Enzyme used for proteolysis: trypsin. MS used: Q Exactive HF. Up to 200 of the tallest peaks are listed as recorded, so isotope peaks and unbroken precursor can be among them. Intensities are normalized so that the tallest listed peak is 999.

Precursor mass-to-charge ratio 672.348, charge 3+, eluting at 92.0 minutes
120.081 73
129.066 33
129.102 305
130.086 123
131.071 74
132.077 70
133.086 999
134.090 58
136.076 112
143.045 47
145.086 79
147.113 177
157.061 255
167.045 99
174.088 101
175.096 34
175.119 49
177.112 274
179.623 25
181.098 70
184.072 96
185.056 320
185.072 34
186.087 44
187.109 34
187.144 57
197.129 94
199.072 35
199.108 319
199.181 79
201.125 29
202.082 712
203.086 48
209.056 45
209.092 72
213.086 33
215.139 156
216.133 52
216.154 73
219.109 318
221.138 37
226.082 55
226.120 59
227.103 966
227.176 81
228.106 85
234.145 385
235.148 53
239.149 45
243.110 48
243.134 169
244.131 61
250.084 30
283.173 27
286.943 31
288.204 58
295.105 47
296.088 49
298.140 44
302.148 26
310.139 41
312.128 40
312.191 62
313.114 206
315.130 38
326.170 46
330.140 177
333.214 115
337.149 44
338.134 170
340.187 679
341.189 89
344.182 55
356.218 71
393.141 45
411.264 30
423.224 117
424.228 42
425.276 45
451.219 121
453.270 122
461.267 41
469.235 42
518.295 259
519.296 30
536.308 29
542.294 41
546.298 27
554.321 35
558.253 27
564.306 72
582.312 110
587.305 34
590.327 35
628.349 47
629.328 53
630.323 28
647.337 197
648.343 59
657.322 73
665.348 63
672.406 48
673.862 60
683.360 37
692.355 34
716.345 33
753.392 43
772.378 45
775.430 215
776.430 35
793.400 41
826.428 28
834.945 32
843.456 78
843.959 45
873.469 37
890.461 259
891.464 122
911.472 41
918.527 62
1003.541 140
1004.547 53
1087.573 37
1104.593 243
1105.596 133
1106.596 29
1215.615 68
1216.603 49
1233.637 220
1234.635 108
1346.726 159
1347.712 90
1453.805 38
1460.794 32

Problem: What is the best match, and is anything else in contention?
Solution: SNQPEILETIDKEGQVSK, very strong, 99%

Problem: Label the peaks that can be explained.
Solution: 202.082 b2, 340.187 internal PEI, 234.145 y2, 185.056 b2-NH3, 129.102 y1-H2O, 518.295 y5, 890.461 y8, 1104.593 y10, 1233.637 y11, 775.430 y7, 313.114 b3-NH3, 647.337 y6, 330.140 b3, 147.113 y1, 1346.726 y12, 1003.541 y9, 1105.596 y10 M+1, 130.086 y1-NH3, 891.464 y8 M+1, 453.270 internal PEIL, 333.214 y3, 582.312 internal PEILE, 1234.635 y11 M+1, 174.088 a2, 184.072 b2-H2O, 341.189 internal PEI M+1, 843.456 y15(2+), 356.218 internal EIL, 1215.615 y11-H2O, 665.348 y12-NH3(2+), 648.343 y6 M+1, 344.182 internal LET, 1004.547 y9 M+1, 235.148 y2 M+1, 629.328 y6-H2O, 216.133 y2-H2O, 1216.603 y11-NH3, 203.086 b2 M+1, 326.170 internal LET-H2O, 843.959 y15(2+) M+1, 461.267 y4, 312.128 b3-H2O, 315.130 internal EGQ, 1087.573 y10-NH3, 683.360 internal PEILET, 776.430 y7 M+1, 834.945 y15-NH3(2+), 519.296 y5 M+1, 1106.596 y10 M+2, 302.148 a3